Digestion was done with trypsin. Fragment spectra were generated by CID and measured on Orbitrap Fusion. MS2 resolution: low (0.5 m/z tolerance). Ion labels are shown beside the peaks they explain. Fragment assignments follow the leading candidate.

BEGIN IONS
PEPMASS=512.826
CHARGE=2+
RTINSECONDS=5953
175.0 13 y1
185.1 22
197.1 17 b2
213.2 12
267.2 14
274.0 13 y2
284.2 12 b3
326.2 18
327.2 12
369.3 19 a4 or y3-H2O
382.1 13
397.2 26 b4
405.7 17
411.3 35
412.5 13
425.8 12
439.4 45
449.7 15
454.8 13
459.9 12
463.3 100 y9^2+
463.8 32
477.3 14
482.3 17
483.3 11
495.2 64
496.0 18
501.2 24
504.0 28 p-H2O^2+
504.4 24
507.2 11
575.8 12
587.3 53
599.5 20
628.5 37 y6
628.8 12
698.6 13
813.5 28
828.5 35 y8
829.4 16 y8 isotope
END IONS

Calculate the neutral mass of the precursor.
Subtract 1.00728 from the m/z and multiply the result by 2: 1023.637 Da.

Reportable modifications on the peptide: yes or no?
Modifications to report: none.

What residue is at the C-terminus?
It is arginine (R).

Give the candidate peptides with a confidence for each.
1. VPSLLGALVR	99%

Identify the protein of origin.
ATP-dependent transporter ycf16 (AB1Y20_014080, A0AB34IGX6), residues 756 to 765.

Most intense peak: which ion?
The peak at m/z 463.3 is the ion y9^2+, which here means the last 9 residues (PSLLGALVR), charge 2+.